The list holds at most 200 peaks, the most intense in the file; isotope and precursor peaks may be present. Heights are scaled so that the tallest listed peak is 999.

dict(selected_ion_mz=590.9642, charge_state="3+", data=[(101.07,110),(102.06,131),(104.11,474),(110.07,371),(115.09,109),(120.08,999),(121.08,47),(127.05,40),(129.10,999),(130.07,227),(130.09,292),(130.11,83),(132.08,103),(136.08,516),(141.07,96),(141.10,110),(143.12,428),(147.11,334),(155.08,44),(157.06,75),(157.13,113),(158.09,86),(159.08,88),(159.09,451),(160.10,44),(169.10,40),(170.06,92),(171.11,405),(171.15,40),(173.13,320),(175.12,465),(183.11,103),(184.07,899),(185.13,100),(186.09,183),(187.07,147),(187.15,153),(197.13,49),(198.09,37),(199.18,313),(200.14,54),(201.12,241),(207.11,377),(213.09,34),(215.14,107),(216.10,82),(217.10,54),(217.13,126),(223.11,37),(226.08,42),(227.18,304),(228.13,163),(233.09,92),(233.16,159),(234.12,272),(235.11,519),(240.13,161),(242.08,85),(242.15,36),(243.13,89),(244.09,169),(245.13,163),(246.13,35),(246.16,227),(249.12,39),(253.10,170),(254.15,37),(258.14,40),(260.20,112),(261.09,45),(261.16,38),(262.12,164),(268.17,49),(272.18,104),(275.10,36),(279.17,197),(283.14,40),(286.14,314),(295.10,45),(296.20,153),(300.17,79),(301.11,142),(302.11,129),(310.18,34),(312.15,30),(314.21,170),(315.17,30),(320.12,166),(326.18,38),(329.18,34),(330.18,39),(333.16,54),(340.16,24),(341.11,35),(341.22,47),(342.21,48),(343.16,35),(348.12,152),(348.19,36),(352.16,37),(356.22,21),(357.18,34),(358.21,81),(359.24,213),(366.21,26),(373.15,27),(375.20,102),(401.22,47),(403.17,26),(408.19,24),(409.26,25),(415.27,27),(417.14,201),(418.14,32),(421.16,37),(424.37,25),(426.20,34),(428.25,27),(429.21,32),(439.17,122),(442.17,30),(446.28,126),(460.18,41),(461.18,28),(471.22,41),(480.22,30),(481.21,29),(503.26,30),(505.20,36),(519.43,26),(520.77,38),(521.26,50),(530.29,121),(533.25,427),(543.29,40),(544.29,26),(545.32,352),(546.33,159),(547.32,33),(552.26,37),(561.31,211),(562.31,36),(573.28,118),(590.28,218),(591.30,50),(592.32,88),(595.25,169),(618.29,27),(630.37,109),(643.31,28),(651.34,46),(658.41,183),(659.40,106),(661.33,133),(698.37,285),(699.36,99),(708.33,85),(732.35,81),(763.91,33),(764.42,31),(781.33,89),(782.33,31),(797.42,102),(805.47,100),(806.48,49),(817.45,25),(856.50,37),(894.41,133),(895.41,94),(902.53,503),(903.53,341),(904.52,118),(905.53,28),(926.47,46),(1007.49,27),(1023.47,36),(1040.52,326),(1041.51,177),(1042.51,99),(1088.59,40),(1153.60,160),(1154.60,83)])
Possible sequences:
- LGDANFINEVHDWIK	high, 99%
Theoretical neutral mass: 1769.8737 Da; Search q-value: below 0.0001; Measured neutral mass: 1769.871 Da; Order taken from the database: L1-G2
Ions assigned: 102.06 immonium E | 110.07 immonium H | 120.08 immonium F | 121.08 immonium F M+1 | 129.10 y1-H2O | 130.09 y1-NH3 | 130.11 y1-H2O M+1 | 143.12 a2 | 147.11 y1 | 159.09 immonium W | 160.10 immonium W M+1 | 171.11 b2 | 244.09 int GDA | 258.14 a3 | 260.20 y2 | 286.14 b3 | 301.11 int DAN | 329.18 a4 | 333.16 int ANF | 343.16 int NEV | 352.16 int VHD | 357.18 b4 | 375.20 int NFI | 439.17 int HDW | 446.28 y3 | 471.22 b5 | 480.22 int NEVH | 481.21 int EVHD | 520.77 y8^2+ | 543.29 y4-H2O | 544.29 y4-H2O M+1 | 552.26 int HDWI | 561.31 y4 | 562.31 y4 M+1 | 618.29 b6 | 698.37 y5 | 797.42 y6 | 926.47 y7 | 1040.52 y8 | 1153.60 y9 | 1154.60 y9 M+1

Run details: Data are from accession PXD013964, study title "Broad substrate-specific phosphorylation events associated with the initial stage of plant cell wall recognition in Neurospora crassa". Derived from Neurospora crassa. Sample details: strain: FGSC 2489; genotype: wild type; medium: Vogel's salts, pre-grown on 2% sucrose; treatment: D-xylose; dose: 2 mM; time: 2 minute. The peptides result from digestion with trypsin. MS used: Q Exactive.